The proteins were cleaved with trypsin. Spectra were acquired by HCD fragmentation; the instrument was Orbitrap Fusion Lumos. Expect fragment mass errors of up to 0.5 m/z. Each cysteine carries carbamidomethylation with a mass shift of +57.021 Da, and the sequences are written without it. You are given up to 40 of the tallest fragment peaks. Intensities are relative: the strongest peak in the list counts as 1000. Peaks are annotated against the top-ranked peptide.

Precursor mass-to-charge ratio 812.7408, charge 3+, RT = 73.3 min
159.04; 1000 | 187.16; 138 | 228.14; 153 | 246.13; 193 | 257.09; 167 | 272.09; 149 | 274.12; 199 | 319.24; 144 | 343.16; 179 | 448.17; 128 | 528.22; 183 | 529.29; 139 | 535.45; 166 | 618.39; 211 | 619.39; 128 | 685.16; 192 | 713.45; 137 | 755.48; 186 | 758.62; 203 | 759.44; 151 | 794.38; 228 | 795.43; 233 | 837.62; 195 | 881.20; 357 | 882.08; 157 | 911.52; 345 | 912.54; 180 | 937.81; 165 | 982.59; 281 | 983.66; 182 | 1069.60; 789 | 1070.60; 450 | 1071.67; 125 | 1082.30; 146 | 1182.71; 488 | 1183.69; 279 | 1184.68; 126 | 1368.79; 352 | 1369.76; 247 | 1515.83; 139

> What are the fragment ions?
{"319.24": "y3 +SGR", "448.17": "y4 +E", "618.39": "y6 +AV", "755.48": "y7 +H", "911.52": "y9 +VG", "982.59": "y10 +A", "1069.60": "y11 +S", "535.45": "y11++", "1182.71": "y12 +L", "1368.79": "y13 +W", "685.16": "y13++", "1515.83": "y14 +F", "758.62": "y14++", "837.62": "y16++ +SA", "881.20": "y17++ +S", "937.81": "y18++ +L", "1082.30": "y21++ +STT", "274.12": "b2 +WS", "795.43": "y8-NH3", "343.16": "b3-H2O", "246.13": "a2", "794.38": "y15++ or y8-H2O", "159.04": "W immonium", "912.54": "y9 M+1", "983.66": "y10 M+1", "1070.60": "y11 M+1", "1183.69": "y12 M+1", "1369.76": "y13 M+1"}

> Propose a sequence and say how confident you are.
1. WSSTTLSSAFWLSAVGHAVESGR: 99%

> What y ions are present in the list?
y3, y4, y6, y7, y9, y10, y11, y12, y13, y14, y16, y17, y18 and y21.